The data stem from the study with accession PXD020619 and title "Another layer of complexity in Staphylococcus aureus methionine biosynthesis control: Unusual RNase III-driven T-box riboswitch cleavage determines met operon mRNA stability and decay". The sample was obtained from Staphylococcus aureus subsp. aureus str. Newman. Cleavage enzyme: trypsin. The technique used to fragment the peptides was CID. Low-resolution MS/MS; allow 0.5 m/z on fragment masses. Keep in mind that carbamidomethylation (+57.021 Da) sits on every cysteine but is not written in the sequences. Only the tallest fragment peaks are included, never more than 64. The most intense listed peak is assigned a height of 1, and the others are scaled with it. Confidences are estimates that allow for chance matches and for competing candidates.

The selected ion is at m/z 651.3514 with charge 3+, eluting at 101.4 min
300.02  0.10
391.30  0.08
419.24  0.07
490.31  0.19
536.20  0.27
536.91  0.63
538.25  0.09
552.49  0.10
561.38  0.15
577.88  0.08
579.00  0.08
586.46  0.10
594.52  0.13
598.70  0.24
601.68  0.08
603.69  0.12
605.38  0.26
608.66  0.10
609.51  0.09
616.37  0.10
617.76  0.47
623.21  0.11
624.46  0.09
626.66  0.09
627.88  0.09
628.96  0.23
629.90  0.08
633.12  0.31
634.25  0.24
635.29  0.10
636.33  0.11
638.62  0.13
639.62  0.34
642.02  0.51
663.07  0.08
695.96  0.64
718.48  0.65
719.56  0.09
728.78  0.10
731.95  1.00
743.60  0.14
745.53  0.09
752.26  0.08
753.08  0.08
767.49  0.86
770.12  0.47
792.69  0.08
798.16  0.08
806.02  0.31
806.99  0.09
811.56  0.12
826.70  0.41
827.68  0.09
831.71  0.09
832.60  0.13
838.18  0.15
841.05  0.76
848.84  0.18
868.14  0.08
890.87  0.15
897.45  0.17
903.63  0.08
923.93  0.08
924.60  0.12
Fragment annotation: {"y5": 605.38, "y6 +I": 718.48, "y7 +I": 831.71, "y12^2+": 731.95, "y13^2+ +A": 767.49, "y14^2+ +F": 841.05, "y15^2+ +L": 897.45, "b4": 419.24, "b5 +A": 490.31, "b11^2+": 617.76, "b16^2+": 903.63, "y16-18^2+": 923.93, "b10^2+ or y14^3+": 561.38, "y6 13C": 719.56}
Best candidate: SALFAPEKYNIISEIEK (prob. 0.99)
Elemental formula: C90H142N20O28 | Explained intensity: 37% | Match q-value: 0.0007 | Protein: Putative long chain fatty acid-CoA ligase VraA (NWMN_2506, A0A0H3KAL4) | Organism: Staphylococcus aureus | Observed mass: 1951.032 Da | Order not shown by the fragments: S1-A2, P6-N10, S13-E16